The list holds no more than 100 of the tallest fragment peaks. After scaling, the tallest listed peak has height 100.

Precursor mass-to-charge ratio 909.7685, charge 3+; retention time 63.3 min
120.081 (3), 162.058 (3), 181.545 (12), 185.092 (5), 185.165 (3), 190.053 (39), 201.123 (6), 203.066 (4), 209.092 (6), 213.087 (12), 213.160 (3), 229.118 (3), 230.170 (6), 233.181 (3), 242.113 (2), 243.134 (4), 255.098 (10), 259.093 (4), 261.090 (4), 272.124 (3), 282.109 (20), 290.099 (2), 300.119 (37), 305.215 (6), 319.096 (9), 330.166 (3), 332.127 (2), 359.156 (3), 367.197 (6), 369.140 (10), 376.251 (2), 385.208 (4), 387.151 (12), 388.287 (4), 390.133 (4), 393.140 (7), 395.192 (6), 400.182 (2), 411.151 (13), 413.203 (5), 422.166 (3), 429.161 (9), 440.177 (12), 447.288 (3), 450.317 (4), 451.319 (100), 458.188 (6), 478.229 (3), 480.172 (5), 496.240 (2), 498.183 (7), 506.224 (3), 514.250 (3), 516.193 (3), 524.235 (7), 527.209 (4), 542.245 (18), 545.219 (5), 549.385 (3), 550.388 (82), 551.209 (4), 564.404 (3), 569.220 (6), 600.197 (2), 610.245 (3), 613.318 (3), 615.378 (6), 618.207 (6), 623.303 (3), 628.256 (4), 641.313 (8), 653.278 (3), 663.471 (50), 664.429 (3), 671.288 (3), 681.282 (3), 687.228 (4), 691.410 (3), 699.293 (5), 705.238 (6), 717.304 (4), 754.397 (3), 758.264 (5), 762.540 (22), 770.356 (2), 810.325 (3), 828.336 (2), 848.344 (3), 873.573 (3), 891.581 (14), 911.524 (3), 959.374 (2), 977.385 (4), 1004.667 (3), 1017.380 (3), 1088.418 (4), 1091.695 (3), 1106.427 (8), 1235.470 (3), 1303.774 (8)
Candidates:
#1 (ac)-M(ox)EPSDSASTAMEEPDSLEVLVK(tmtpro) - 99%
Molecular formula: C108[13C]7H188N24[15N]2O45S2; Explained intensity: 69%; Bonds covered: 12 of 21; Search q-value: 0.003; From protein: Large proline-rich protein BAG6 (Bag6, Q9Z1R2); Residues: 1-22; Organism: Mus musculus; Precursor neutral mass: 2726.284 Da
Marked peaks:
451.319,y1
550.388,y2
663.471,y3
762.540,y4
891.581,y5
1004.667,y6
1091.695,y7
1303.774,y9
190.053,b1
319.096,b2
618.207,b5
705.238,b6
873.573,y5-H2O
255.098,b2-CH4SO
600.197,b5-H2O
687.228,b6-H2O
758.264,b7-H2O
1017.380,b10-H2O
162.058,a1
185.092,internal-PS
185.165,internal-VL-CO
201.123,internal-SL
203.066,internal-SD
213.087,internal-PD
213.160,internal-VL
229.118,internal-EV
243.134,internal-LE
259.093,internal-EE
261.090,internal-ME
282.109,internal-PSD-H2O
290.099,internal-SDS
300.119,internal-PSD
330.166,internal-SLE
332.127,internal-AME
387.151,internal-PSDS
390.133,internal-MEE
413.203,internal-PDSL
429.161,internal-EPSD
458.188,internal-PSDSA
542.245,internal-PDSLE
545.219,internal-PSDSAS
641.313,internal-PDSLEV
305.215,whole tag

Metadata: Biological source: Mus musculus. Sample details: material: cerebellum; tmt mix: wild type and Fmr1 knockout. For digestion, trypsin was used. Recorded with HCD fragmentation (instrument: Orbitrap Eclipse).